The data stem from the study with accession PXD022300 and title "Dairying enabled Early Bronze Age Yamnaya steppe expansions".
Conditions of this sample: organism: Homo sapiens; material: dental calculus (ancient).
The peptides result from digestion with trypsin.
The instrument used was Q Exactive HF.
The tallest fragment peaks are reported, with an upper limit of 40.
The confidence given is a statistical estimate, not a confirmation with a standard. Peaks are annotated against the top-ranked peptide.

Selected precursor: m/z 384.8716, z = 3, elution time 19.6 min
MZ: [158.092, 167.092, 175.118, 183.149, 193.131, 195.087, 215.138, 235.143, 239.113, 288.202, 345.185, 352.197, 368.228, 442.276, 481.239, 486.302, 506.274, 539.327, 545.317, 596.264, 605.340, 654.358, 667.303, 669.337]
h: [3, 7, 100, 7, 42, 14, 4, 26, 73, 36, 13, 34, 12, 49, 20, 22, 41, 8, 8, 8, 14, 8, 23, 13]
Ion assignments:
* 175.118 = y1 +R
* 288.202 = y2 +I
* 193.131 = y3++ +P
* 486.302 = y4 +T
* 239.113 = b2 +TH
* 352.197 = b3 +L
* 481.239 = b4 +Q(deam)
* 596.264 = b5 +D
* 667.303 = b6 +A
* 158.092 = y1-NH3
* 368.228 = y3-NH3
* 235.143 = y4-NH3++
* 539.327 = y5-H2O
* 654.358 = y6-H2O
Assignment: THLQ(deam)DATPIR [0.99]
Elemental formula: C49H81N15O17 | Precursor mass error: -0.4 ppm | Backbone bonds with an ion: 8 of 9 | Measured neutral mass: 1151.593 Da | Order taken from the database: T1-H2